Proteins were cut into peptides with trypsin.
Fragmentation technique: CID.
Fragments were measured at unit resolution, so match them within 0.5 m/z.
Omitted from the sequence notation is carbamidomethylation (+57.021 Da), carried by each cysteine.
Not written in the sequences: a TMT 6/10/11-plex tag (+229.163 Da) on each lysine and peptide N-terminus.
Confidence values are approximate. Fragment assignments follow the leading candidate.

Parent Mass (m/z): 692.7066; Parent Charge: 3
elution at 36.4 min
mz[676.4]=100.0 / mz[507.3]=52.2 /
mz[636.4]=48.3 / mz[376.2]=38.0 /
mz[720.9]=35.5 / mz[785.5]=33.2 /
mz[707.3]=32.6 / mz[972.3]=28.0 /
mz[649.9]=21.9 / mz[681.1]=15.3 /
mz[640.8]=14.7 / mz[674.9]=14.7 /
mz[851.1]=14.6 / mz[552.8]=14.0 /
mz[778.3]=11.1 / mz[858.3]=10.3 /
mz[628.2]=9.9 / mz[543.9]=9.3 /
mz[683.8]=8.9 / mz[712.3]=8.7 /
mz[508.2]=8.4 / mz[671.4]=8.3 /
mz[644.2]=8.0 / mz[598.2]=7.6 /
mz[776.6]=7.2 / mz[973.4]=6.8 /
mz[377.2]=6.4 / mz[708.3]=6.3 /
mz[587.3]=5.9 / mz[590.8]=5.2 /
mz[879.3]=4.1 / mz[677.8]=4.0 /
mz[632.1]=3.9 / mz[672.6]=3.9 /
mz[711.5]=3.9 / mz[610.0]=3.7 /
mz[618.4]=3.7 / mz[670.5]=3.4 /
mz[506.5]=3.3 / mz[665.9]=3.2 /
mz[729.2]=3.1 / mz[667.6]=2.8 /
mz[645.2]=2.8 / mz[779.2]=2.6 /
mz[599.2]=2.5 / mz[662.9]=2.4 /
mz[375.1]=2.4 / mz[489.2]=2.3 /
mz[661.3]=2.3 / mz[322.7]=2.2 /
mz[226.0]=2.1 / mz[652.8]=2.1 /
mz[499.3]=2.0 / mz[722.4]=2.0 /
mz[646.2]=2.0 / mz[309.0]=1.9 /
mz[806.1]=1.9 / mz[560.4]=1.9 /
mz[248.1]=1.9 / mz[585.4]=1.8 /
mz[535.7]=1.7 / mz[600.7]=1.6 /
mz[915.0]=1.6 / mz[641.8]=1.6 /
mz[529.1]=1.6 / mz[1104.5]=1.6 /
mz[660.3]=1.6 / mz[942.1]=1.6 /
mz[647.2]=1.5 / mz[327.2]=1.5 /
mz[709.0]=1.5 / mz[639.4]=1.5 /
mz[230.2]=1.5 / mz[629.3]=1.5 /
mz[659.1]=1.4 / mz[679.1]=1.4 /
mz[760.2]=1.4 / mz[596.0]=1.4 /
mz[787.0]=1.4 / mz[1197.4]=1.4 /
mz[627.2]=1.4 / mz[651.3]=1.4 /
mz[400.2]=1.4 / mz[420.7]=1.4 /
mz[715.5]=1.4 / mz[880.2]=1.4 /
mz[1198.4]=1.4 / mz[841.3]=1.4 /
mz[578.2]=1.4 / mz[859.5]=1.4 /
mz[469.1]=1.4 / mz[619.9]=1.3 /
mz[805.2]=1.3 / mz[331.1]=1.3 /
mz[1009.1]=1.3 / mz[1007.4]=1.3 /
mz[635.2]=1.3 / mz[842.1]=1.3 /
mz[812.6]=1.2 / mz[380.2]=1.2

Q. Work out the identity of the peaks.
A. 376.2 is y1 | 377.2 is y1 13C | 489.2 is y2-H2O | 507.3 is y2 | 508.2 is y2 13C | 543.9 is y8-H2O++ | 552.8 is y8++ | 610.0 is y9++ | 628.2 is b4 | 629.3 is b4 13C | 636.4 is y3 | 640.8 is b10-H2O++ | 649.9 is b10++ | 676.4 is b11-H2O++ | 707.3 is y4 | 708.3 is y4 13C | 720.9 is b12++ | 729.2 is b5 | 778.3 is y5 | 779.2 is y5 13C | 785.5 is b13++ | 851.1 is b14++ | 858.3 is b6 | 859.5 is b6 13C | 972.3 is b7 | 973.4 is b7 13C

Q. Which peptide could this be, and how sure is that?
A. AVEVTENPQTAAEMK [0.99]

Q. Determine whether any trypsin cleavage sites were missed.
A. There are none.

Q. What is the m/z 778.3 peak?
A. At m/z 778.3: y5, corresponding to the last 5 residues (AAEMK), charge 1+.